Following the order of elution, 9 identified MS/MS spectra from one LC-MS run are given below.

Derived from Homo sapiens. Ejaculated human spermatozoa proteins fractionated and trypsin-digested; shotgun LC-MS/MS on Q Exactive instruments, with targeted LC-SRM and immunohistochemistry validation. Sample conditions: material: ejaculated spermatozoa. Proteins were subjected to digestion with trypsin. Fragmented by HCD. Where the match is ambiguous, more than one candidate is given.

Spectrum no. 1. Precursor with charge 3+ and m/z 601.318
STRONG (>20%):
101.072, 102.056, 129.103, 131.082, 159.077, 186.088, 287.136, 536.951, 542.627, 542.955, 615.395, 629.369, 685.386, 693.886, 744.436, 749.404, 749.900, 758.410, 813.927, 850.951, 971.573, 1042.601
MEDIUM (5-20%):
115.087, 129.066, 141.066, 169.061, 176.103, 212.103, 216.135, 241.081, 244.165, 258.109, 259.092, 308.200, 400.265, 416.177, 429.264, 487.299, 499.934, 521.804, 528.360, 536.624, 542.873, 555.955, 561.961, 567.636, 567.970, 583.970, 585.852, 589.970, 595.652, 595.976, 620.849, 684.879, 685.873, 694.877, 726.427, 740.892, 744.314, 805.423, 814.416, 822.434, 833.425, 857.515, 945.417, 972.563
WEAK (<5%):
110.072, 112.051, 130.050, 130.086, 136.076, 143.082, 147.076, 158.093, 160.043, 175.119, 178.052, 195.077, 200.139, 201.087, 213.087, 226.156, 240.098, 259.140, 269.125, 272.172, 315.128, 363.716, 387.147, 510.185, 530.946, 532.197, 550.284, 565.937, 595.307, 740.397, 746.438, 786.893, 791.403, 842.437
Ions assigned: y13(2+) at 758.410 | imm. Q at 101.072 | y1-H2O at 129.103 | y5 at 615.395 | b2 at 159.077 | y6 at 744.436 | y11(2+) at 629.369 | y12(2+) at 693.886 | y13-NH3(2+) at 749.900 | y13-H2O(2+) at 749.404 | y14-NH3(2+) at 813.927 | y15(2+) at 850.951 | a2 at 131.082 | internal-GQ at 186.088 | imm. E at 102.056 | b3 at 287.136 | y9 at 1042.601 | y8 at 971.573 | y12-H2O(2+) M+1 at 685.386 | internal-EE-H2O at 241.081 | y15(3+) M+1 at 567.970 | y12-H2O(2+) at 684.879 | y2 at 244.165 | internal-SK at 216.135 | y7 at 857.515 | y15(3+) at 567.636 | y14(2+) at 822.434 | y3 at 400.265 | y10(2+) at 585.852 | y5(2+) at 308.200 | y7(2+) at 429.264 | y11-NH3(2+) at 620.849 | y9(2+) at 521.804 | b9 at 945.417 | y6-H2O at 726.427 | b2-H2O at 141.066 | b4 at 416.177 | y4 at 528.360 | internal-QE at 258.109 | internal-EE at 259.092 | internal-KA at 200.139 | y15-NH3(2+) at 842.437 | b3-H2O at 269.125 | internal-GQ-CO at 158.093 | a3 at 259.140 | parent-H2O(3+) at 595.307 | y6-H2O(2+) at 363.716 | internal-GQE at 315.128 | internal-QE-H2O at 240.098 | y2-H2O at 226.156 | y1-NH3 at 130.086
Rank 1: TGQEESKANIESKRPK - 0.99
Chemical formula: C74H128N24O28
From protein: Disintegrin and metalloproteinase domain-containing protein 30 (ADAM30, Q9UKF2)

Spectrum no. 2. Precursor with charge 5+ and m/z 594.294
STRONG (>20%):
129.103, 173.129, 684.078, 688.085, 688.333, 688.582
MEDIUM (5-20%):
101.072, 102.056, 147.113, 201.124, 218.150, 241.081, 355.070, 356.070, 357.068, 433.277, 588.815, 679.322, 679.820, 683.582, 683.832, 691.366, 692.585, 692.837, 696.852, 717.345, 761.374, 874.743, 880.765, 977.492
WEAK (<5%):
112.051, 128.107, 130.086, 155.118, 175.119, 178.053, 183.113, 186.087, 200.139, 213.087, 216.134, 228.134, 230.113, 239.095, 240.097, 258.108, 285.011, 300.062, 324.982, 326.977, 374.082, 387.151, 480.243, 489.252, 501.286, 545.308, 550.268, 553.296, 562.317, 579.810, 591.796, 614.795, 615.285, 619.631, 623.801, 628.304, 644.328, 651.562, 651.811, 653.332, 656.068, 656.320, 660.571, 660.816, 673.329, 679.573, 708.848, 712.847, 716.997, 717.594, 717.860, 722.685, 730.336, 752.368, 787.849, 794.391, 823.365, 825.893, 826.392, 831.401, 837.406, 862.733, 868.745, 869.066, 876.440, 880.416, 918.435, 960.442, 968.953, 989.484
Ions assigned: a2 at 173.129 | y13-NH3(2+) at 688.333 | y1-H2O at 129.103 | b2 at 201.124 | imm. Q at 101.072 | y13(2+) at 696.852 | y11(2+) at 588.815 | imm. E at 102.056 | y9 at 977.492 | y2 at 218.150 | y14(2+) at 761.374 | y1 at 147.113 | y4 at 433.277 | b24(3+) at 874.743 | y6 at 691.366 | y2-H2O at 200.139 | y8 at 876.440 | y9(2+) at 489.252 | internal-SK at 216.134 | y15(2+) M+1 at 826.392 | internal-QE at 258.108 | y1-NH3 at 130.086 | y23(3+) at 837.406 | y10(2+) at 553.296 | internal-QE-H2O at 240.097 | y5 at 562.317 | y15(2+) at 825.893 | internal-QE-CO at 230.113 | y17(2+) at 918.435 | y24(3+) at 880.416 | y14-H2O(2+) at 752.368 | y18-NH3(2+) at 960.442 | internal-QEE at 387.151 | y22(3+) at 794.391 | y20(3+) at 722.685 | internal-VQ at 228.134 | y12(2+) at 653.332 | y12-H2O(2+) at 644.328 | y18(2+) at 968.953 | b2-H2O at 183.113 | y9-H2O(2+) at 480.243 | internal-GQ at 186.087 | y11-H2O(2+) at 579.810
Rank 1: TVQEESKTKTGQEESEAKTGQEESKAK - 0.99
Chemical formula: C120H203N35O52
From protein: Disintegrin and metalloproteinase domain-containing protein 30 (ADAM30, Q9UKF2)

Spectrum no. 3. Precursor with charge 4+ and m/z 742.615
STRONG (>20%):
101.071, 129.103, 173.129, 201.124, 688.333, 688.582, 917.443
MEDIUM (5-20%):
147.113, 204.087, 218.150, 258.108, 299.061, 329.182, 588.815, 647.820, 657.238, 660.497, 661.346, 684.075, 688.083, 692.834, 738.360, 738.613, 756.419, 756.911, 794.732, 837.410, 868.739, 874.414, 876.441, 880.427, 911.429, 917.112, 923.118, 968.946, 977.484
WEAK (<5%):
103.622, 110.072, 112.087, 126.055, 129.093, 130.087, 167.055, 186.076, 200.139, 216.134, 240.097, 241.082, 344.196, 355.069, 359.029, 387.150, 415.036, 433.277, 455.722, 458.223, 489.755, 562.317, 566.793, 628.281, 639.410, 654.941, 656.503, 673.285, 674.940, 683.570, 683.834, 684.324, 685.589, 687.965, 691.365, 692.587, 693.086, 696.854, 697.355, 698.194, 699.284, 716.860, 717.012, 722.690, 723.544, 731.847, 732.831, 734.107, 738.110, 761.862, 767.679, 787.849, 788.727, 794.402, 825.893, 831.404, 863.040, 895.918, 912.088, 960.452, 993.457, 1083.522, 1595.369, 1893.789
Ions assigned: a2 at 173.129 | y1-H2O at 129.103 | imm. Q at 101.071 | b25(3+) at 917.443 | y13-NH3(2+) at 688.333 | b2 at 201.124 | parent-NH3(4+) at 738.360 | y25(3+) at 923.118 | y24(3+) at 880.427 | y9 at 977.484 | y2 at 218.150 | y8 at 876.441 | y11(2+) at 588.815 | parent-NH3(4+) M+1 at 738.613 | y1 at 147.113 | internal-QE at 258.108 | y18(2+) at 968.946 | y23(3+) at 837.410 | b3 at 329.182 | y22(3+) M+1 at 794.732 | y20(3+) at 722.690 | y22(3+) at 794.402 | internal-SK at 216.134 | y9-NH3 at 960.452 | y4 at 433.277 | y20(2+) at 1083.522 | y5 at 562.317 | y2-H2O at 200.139 | y15(2+) at 825.893 | y13(2+) M+1 at 697.355 | y6 at 691.365 | internal-QE-H2O at 240.097 | y1-NH3 at 130.087 | y13(2+) at 696.854 | b4 at 458.223 | y25(4+) at 692.587 | parent-H2O(4+) at 738.110 | b20(3+) at 717.012 | internal-QEE at 387.150 | b10(2+) at 566.793
Rank 1: TVQEESKTKTGQEESEAKTGQEESKAK - 0.99
Chemical formula: C120H203N35O52
From protein: Disintegrin and metalloproteinase domain-containing protein 30 (ADAM30, Q9UKF2)

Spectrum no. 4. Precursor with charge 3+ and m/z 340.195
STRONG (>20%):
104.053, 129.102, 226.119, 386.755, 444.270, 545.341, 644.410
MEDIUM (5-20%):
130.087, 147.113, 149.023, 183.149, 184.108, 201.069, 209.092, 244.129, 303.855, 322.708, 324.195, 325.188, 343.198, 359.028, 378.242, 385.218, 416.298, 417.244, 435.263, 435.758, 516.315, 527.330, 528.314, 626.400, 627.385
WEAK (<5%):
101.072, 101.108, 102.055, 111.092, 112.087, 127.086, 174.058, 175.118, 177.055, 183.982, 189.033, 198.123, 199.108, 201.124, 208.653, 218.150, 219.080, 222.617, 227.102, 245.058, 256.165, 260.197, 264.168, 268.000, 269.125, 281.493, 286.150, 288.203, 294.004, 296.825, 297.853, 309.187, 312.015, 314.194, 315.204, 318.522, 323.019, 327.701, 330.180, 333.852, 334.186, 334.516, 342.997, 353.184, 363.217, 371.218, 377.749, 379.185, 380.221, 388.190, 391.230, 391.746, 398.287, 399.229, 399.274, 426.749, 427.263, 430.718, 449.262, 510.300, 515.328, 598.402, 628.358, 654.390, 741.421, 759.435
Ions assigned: y1-H2O at 129.102 | imm. M at 104.053 | y5 at 644.410 | y4 at 545.341 | y7(2+) at 444.270 | y6(2+) at 386.755 | y6-NH3(2+) at 378.242 | y1 at 147.113 | y1-NH3 at 130.087 | internal-DK at 244.129 | y3 at 416.298 | y5(2+) at 322.708 | y5-NH3 at 627.385 | y4-NH3 at 528.314 | internal-DKV at 343.198 | y7-NH3(2+) at 435.758 | y4-H2O at 527.330 | y7-H2O(2+) at 435.263 | y5-H2O at 626.400 | internal-VER at 385.218 | y5-NH3(2+) at 314.194 | a2 at 219.080 | internal-ER at 286.150 | y3-NH3 at 399.274 | y2 at 260.197 | imm. K at 101.108 | imm. R-NH3 at 112.087 | y3(2+) at 208.653 | y6-H2O(2+) at 377.749 | imm. E at 102.055 | y3-H2O at 398.287 | y4-H2O(2+) at 264.168
Rank 1: MDKVERLK - 0.99
Chemical formula: C43H79N13O13S
From protein: Lactotransferrin (LTF, P02788)

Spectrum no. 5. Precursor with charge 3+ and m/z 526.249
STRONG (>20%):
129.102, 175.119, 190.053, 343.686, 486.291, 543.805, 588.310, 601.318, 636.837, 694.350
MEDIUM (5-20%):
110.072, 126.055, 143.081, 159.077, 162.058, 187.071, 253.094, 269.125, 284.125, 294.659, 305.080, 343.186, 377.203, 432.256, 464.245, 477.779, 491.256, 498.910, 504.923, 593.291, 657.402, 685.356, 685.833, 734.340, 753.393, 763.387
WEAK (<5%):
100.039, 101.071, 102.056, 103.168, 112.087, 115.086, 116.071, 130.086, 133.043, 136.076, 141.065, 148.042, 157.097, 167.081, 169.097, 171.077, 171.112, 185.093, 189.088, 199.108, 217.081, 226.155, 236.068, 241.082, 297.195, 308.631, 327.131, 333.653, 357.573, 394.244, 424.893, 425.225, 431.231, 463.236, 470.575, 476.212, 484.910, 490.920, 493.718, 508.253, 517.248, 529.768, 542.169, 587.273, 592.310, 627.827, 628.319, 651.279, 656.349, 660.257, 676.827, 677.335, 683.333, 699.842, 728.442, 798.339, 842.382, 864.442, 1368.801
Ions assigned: y13(2+) at 694.350 | y9(2+) at 486.291 | b1 at 190.053 | y12(2+) at 636.837 | y11(2+) at 601.318 | y1 at 175.119 | y10(2+) at 543.805 | a1 at 162.058 | internal-DA at 187.071 | b2 at 305.080 | y6 at 657.402 | internal-DA-CO at 159.077 | y9-NH3(2+) at 477.779 | y4 at 432.256 | y13-NH3(2+) at 685.833 | b2-CH4SO at 241.082 | y12(3+) M+1 at 425.225 | y7 at 728.442 | internal-PK at 226.155 | y12-H2O(2+) at 627.827 | y12(3+) at 424.893 | internal-AP at 169.097 | imm. R-NH3 at 112.087 | b5-CH4SO at 542.169 | y12-NH3(2+) at 628.319 | y11-H2O(2+) at 592.310 | y13(3+) at 463.236
Rank 1: (ac)-M(ox)DADDSRAPKGSLR - 0.99
Chemical formula: C62H105N21O25S
From protein: ATP-dependent 6-phosphofructokinase, platelet type (PFKP, Q01813)

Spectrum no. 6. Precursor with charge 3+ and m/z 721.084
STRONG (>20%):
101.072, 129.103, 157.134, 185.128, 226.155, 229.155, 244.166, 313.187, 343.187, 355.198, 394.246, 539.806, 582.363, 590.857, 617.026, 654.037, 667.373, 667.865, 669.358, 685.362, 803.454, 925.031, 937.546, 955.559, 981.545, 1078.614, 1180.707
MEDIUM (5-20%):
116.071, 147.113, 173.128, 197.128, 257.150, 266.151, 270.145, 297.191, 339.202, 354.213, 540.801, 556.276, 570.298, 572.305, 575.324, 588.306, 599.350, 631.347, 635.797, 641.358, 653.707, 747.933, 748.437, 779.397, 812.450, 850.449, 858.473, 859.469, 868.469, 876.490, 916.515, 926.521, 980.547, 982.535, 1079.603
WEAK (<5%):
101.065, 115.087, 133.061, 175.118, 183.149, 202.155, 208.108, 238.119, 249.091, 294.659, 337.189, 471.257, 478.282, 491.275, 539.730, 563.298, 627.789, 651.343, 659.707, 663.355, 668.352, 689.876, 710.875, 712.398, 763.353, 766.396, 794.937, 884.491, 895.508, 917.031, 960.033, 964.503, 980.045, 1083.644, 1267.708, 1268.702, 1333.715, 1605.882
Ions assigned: imm. Q at 101.072 | y1-H2O at 129.103 | a2 at 157.134 | y2 at 244.166 | y17(2+) at 925.031 | y2-H2O at 226.155 | internal-PKESNI at 669.358 | b10(2+) at 539.806 | b2 at 185.128 | b9 at 981.545 | y11 at 1180.707 | y11(2+) at 590.857 | y5 at 582.363 | b3 at 313.187 | y9 at 955.559 | b6 at 667.373 | y9-H2O at 937.546 | y3-NH3 at 355.198 | y17(3+) at 617.026 | y15-H2O(2+) at 803.454 | y18-NH3(2+) at 980.547 | b8 at 868.469 | y1 at 147.113 | y3-H2O at 354.213 | internal-IQP at 339.202 | y15(2+) at 812.450 | y16(2+) at 876.490 | internal-AKP at 297.191 | internal-PKSSAK at 599.350 | y17-NH3(2+) at 916.515 | internal-PKESN at 556.276 | y14(2+) M+1 at 748.437 | y14(2+) at 747.933 | b8-H2O at 850.449 | b9(2+) at 491.275 | y9(2+) at 478.282 | y10 at 1083.644 | y15-H2O at 1605.882 | y18(3+) at 659.707 | internal-PKSSA at 471.257 | b9-NH3 at 964.503 | y18-H2O(2+) at 980.045 | b17(2+) at 895.508
Rank 1: AIQPKESNIPKSSAKPIQPK - 0.99
Chemical formula: C96H165N27O29
From protein: Thioredoxin domain-containing protein 2 (TXNDC2, Q86VQ3)

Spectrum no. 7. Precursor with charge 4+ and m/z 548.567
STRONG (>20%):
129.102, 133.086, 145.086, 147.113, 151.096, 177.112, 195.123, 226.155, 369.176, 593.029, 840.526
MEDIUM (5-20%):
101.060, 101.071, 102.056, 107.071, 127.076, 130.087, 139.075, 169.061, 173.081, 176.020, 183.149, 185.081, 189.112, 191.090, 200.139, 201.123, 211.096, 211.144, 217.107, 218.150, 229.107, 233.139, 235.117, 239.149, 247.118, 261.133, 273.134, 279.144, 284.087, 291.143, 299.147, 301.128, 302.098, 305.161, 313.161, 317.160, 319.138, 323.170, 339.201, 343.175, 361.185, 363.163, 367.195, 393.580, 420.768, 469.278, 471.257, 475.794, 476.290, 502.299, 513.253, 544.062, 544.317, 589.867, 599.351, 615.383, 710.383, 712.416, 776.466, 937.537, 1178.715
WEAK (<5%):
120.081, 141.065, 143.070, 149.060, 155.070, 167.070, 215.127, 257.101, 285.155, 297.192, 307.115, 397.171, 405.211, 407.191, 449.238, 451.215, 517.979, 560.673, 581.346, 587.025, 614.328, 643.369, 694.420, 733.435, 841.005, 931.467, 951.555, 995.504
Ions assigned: y1-H2O at 129.102 | y17(3+) at 593.029 | y8 at 840.526 | y1 at 147.113 | y11(2+) at 589.867 | y1-NH3 at 130.087 | internal-PKSSAK at 599.351 | internal-PKSSA at 471.257 | y15(2+) at 776.466 | y6 at 615.383 | b3-H2O at 284.087 | y5 at 502.299 | y2 at 218.150 | parent-H2O(4+) M+1 at 544.317 | internal-PIQ at 339.201 | b3 at 302.098 | a1 at 102.056 | y11(3+) at 393.580 | parent-H2O(4+) at 544.062 | y2-NH3 at 201.123 | imm. Q at 101.071 | y2-H2O at 200.139 | y11 at 1178.715 | y8(2+) at 420.768 | b2-H2O at 169.061 | y16(3+) at 560.673 | internal-LGN at 285.155 | y15(3+) at 517.979 | internal-AKP at 297.192 | y9-NH3 at 951.555 | b4-H2O at 397.171
Rank 1: EGDIPKSSAKPIQPKLGNIAK - 0.99
Chemical formula: C97H167N27O30
From protein: Thioredoxin domain-containing protein 2 (TXNDC2, Q86VQ3)

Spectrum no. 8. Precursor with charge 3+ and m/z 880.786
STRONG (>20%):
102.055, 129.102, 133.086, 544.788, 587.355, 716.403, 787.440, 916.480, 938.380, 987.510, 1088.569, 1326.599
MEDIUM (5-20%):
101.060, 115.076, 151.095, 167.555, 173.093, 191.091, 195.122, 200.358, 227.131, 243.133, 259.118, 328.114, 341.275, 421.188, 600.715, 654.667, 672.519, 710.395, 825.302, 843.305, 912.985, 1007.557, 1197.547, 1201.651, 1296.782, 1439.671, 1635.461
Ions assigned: y10 at 1088.569 | y7 at 787.440 | y9 at 987.510 | b12 at 1326.599 | y8 at 916.480 | imm. E at 102.055 | y5 at 587.355 | b9-H2O at 938.380 | y1-H2O at 129.102 | y6 at 716.403 | y10(2+) at 544.788 | b8-H2O at 825.302 | internal-LE at 243.133 | b8 at 843.305 | b3 at 328.114 | y11 at 1201.651 | internal-TA at 173.093
Rank 1: (pyro)-QSEADNNTLKLELITAEAEGNRLK - 0.90
Chemical formula: C111H186N32O42
From protein: Testis-specific gene 10 protein (TSGA10, Q9BZW7)

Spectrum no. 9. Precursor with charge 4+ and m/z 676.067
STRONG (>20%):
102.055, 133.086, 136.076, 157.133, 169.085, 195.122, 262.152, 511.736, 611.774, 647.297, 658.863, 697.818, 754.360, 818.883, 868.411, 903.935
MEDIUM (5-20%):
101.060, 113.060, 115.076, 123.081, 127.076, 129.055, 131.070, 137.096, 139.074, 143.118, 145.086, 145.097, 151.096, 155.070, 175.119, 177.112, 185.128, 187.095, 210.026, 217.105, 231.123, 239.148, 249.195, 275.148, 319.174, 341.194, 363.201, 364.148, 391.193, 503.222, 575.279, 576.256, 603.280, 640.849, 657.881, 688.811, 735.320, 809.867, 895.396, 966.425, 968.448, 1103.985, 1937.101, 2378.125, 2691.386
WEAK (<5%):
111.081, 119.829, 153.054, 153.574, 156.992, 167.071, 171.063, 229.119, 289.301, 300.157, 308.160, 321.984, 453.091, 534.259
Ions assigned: y13(2+) at 697.818 | y14(2+) at 754.360 | y15(2+) at 818.883 | y12(2+) at 647.297 | y11(2+) at 611.774 | imm. Y at 136.076 | y2 at 262.152 | y16(2+) at 868.411 | a2 at 157.133 | y17(2+) at 903.935 | y9(2+) at 511.736 | imm. E at 102.055 | b2 at 185.128 | y15-H2O(2+) at 809.867 | y3-H2O(2+) at 187.095 | b9 at 966.425 | y18(2+) at 968.448 | b6 at 603.280 | b8 at 895.396 | y10(2+) at 576.256 | y7 at 735.320 | internal-AYE at 364.148 | y1 at 175.119 | y9-NH3(2+) at 503.222 | y3 at 391.193 | y13-H2O(2+) at 688.811 | internal-EAV at 300.157 | internal-VE at 229.119
Rank 1: IASEMAYEAVELTAAEMRGTGEESR - 0.99
Chemical formula: C111H181N31O43S2
From protein: A-kinase anchor protein 4 (AKAP4, Q5JQC9)